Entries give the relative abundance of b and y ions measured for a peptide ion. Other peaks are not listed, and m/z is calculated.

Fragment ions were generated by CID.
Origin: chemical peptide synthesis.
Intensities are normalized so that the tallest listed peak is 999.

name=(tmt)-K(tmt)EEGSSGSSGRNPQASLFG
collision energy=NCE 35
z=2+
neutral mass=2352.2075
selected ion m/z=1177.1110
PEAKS
494.26; 21 "y5",
587.43; 442 "b1",
610.80; 21 "y12²⁺",
622.32; 11 "y6",
639.32; 21 "y13²⁺",
654.35; 32 "b9²⁺",
682.86; 21 "b10²⁺",
716.47; 536 "b2",
719.37; 158 "y7",
726.35; 11 "y15²⁺",
754.86; 21 "y16²⁺",
760.91; 189 "b11²⁺",
817.93; 599 "b12²⁺",
819.38; 32 "y17²⁺",
833.42; 63 "y8",
845.51; 757 "b3",
866.45; 221 "b13²⁺",
902.53; 221 "b4",
930.48; 400 "b14²⁺",
966.00; 652 "b15²⁺",
989.57; 315 "b5",
1009.52; 810 "b16²⁺",
1046.54; 252 "y10",
1066.06; 999 "b17²⁺",
1076.60; 158 "b6",
1133.62; 347 "b7",
1139.60; 789 "b18²⁺",
1220.65; 200 "b8",
1277.62; 200 "y13",
1307.68; 84 "b9",
1364.71; 263 "b10",
1451.69; 126 "y15",
1508.71; 757 "y16",
1520.81; 147 "b11",
1634.85; 273 "b12",
1637.75; 315 "y17",
1731.90; 42 "b13",
1766.79; 231 "y18",
1859.96; 11 "b14",
1931.00; 21 "b15"
$$$$

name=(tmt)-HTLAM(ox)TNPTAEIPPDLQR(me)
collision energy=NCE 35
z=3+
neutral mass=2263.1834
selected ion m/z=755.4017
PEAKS
370.21; 100 "y6²⁺",
400.22; 20 "b5²⁺",
426.75; 10 "y7²⁺",
430.28; 20 "y3",
450.74; 10 "b6²⁺",
468.28; 10 "b2",
507.77; 90 "b7²⁺",
526.79; 10 "y9²⁺",
545.30; 20 "y4",
556.29; 30 "b8²⁺",
581.36; 40 "b3",
606.82; 120 "b9²⁺",
625.84; 90 "y11²⁺",
642.36; 120 "y5",
652.40; 40 "b4",
682.86; 10 "y12²⁺",
706.86; 819 "b11²⁺",
733.39; 509 "y13²⁺",
739.41; 999 "y6",
763.40; 40 "b12²⁺",
799.43; 40 "b5",
806.90; 30 "y14²⁺",
811.92; 20 "b13²⁺",
852.49; 80 "y7",
860.45; 10 "b14²⁺",
900.48; 30 "b6",
917.96; 10 "b15²⁺",
949.49; 20 "y17²⁺",
974.51; 10 "b16²⁺",
981.54; 150 "y8",
1014.52; 190 "b7",
1038.54; 40 "b17²⁺",
1052.57; 80 "y9",
1212.62; 10 "b9",
1250.67; 30 "y11",
1412.70; 10 "b11",
1525.79; 30 "b12"
$$$$

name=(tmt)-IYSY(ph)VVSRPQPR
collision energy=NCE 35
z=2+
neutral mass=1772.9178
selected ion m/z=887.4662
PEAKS
343.25; 40 "b1",
497.28; 80 "y4",
506.32; 30 "b2",
593.35; 20 "b3",
653.38; 20 "y5",
716.34; 20 "y11²⁺",
740.42; 30 "y6",
751.88; 10 "b10²⁺",
800.41; 20 "b11²⁺",
836.38; 10 "b4",
839.48; 999 "y7",
935.45; 30 "b5",
938.55; 20 "y8",
1034.52; 30 "b6",
1181.58; 20 "y9",
1268.61; 30 "y10",
1277.65; 60 "b8",
1431.68; 60 "y11",
1502.76; 20 "b10",
1599.81; 10 "b11"
$$$$

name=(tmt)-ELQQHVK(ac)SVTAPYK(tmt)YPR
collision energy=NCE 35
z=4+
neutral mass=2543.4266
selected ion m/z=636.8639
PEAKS
272.17; 10 "y2",
351.54; 10 "y6³⁺",
359.21; 40 "b1",
375.22; 10 "y7³⁺",
408.90; 80 "y8³⁺",
433.24; 330 "b5²⁺",
435.24; 20 "y3",
470.94; 10 "y10³⁺",
472.30; 70 "b2",
474.60; 30 "b10³⁺",
478.28; 40 "y5²⁺",
482.77; 120 "b6²⁺",
526.81; 100 "y6²⁺",
527.64; 30 "y11³⁺",
530.63; 30 "b12³⁺",
560.66; 110 "y12³⁺",
562.33; 90 "y7²⁺",
567.83; 190 "b7²⁺",
600.36; 180 "b3",
606.35; 220 "y13³⁺",
611.34; 50 "b8²⁺",
612.85; 110 "y8²⁺",
649.03; 10 "y14³⁺",
660.88; 30 "b9²⁺",
662.38; 140 "y9²⁺",
691.72; 40 "y15³⁺",
704.07; 60 "b14³⁺",
705.90; 440 "y10²⁺",
711.40; 50 "b10²⁺",
728.41; 330 "b4",
729.41; 200 "y16³⁺",
746.92; 30 "b11²⁺",
758.43; 40 "b15³⁺",
790.95; 999 "y11²⁺",
792.49; 310 "y4",
795.45; 30 "b12²⁺",
840.49; 509 "y12²⁺",
865.47; 110 "b5",
876.98; 350 "b13²⁺",
909.02; 60 "y13²⁺",
964.54; 30 "b6",
1037.08; 20 "y15²⁺",
1052.61; 70 "y6",
1093.62; 30 "y16²⁺",
1123.65; 20 "y7",
1224.69; 20 "y8",
1410.79; 10 "y10"
$$$$

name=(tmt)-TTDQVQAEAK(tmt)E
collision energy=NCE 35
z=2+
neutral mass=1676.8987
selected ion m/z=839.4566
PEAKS
331.22; 70 "b1",
432.27; 60 "b2",
505.32; 130 "y2",
547.29; 999 "b3",
576.36; 390 "y3",
674.35; 30 "y10²⁺",
675.35; 290 "b4",
705.40; 170 "y4",
765.93; 629 "b10²⁺",
774.42; 430 "b5",
776.44; 280 "y5",
902.48; 230 "b6",
904.49; 240 "y6",
973.52; 150 "b7",
1003.56; 190 "y7",
1102.56; 320 "b8",
1131.62; 679 "y8",
1173.59; 130 "b9",
1246.65; 100 "y9",
1347.70; 120 "y10"
$$$$

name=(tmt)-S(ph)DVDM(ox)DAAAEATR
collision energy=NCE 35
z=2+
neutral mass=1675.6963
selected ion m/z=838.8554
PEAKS
276.17; 30 "y2",
309.66; 10 "y6²⁺",
345.18; 40 "y7²⁺",
347.20; 120 "y3",
397.17; 110 "b1",
402.70; 70 "y8²⁺",
476.25; 100 "y4",
512.20; 280 "b2",
533.73; 70 "y10²⁺",
547.28; 160 "y5",
583.26; 110 "y11²⁺",
611.26; 200 "b3",
618.32; 200 "y6",
640.77; 70 "y12²⁺",
689.36; 999 "y7",
726.29; 559 "b4",
804.38; 230 "y8",
873.33; 90 "b5",
951.42; 420 "y9",
988.35; 529 "b6",
1059.39; 120 "b7",
1066.45; 160 "y10",
1130.43; 60 "b8",
1165.52; 260 "y11",
1201.46; 80 "b9",
1280.54; 190 "y12",
1330.51; 140 "b10",
1401.54; 20 "b11",
1502.59; 140 "b12"
$$$$

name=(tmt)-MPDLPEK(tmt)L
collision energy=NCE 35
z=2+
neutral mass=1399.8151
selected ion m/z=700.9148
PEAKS
361.21; 370 "b1",
414.77; 10 "y5²⁺",
458.26; 20 "b2",
472.29; 20 "y6²⁺",
489.36; 150 "y2",
520.81; 20 "y7²⁺",
573.29; 799 "b3",
618.40; 20 "y3",
635.37; 410 "b7²⁺",
686.37; 160 "b4",
715.46; 330 "y4",
828.54; 889 "y5",
912.47; 90 "b6",
943.57; 30 "y6",
1040.62; 999 "y7"
$$$$